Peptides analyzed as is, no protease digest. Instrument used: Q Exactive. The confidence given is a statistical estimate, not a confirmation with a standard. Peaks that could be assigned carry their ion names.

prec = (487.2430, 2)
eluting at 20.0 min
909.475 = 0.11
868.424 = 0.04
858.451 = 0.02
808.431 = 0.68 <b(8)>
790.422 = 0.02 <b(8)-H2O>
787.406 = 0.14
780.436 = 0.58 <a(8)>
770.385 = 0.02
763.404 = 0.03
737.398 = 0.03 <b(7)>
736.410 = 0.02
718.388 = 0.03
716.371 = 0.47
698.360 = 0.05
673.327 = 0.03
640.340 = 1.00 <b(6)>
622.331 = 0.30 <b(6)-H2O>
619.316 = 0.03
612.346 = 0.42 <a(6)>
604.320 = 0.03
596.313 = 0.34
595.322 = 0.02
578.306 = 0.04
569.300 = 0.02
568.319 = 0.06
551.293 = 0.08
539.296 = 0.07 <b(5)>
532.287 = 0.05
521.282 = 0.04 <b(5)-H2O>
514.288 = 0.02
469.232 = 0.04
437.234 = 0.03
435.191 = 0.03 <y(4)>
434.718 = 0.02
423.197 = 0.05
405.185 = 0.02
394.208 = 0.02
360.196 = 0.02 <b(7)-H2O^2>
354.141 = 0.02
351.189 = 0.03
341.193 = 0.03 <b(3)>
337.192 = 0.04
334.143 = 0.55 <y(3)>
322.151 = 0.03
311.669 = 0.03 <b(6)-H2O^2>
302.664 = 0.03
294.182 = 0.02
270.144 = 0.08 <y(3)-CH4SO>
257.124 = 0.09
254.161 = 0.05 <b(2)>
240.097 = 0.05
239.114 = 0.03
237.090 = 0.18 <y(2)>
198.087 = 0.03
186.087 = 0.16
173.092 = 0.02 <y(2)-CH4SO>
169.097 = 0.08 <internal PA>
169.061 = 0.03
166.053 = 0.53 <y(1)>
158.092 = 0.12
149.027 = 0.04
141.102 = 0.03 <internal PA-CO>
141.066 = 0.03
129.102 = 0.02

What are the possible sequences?
RPSPTTPAM[Oxidation]
Match confidence: secure, 99%
Other contenders: none
Another precursor seems to contribute: NAAPSHTKF (2+), giving b(2) = 186.087 | b(3) = 257.124 | y(2) = 294.182 | y(4) = 532.287 | y(5) = 619.316 | y(6) = 716.371 | y(7) = 787.406 | y(8) = 858.451